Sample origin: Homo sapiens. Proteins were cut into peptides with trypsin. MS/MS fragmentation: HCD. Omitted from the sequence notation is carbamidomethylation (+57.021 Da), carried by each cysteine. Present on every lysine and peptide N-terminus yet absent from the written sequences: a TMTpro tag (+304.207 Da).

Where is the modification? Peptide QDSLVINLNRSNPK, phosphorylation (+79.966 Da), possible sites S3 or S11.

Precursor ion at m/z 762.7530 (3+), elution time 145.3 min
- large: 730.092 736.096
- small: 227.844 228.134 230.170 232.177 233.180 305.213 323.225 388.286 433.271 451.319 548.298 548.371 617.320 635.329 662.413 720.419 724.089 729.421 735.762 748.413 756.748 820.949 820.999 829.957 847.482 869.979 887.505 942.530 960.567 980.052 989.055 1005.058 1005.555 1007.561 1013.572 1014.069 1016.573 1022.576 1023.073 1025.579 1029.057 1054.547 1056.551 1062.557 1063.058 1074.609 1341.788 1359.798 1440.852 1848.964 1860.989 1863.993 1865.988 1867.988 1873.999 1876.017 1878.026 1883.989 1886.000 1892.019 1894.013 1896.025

The site is S11, and the peptide is written QDSLVINLNRS(ph)NPK. Modification at S11 explains b_3 at 635.329, b_4 at 748.413 and b_5 at 847.482; modification at S3 does not.

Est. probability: 99%
Assignments: 730.092 p-H3PO4+++, 548.371 y_2, 548.298 b_2, 847.482 b_5, 748.413 b_4, 451.319 y_1, 820.949 b_12-H3PO4++, 756.748 p-H2O+++, 635.329 b_3, 960.567 b_6, 305.213 cleaved tag, 433.271 b_1, 662.413 y_3, 729.421 b_10++, 720.419 b_10-H2O++, 1074.609 b_7, 228.134 internal-IN, 1341.788 y_9-H3PO4, 869.979 y_12++, 617.320 b_3-H2O, 1440.852 y_10-H3PO4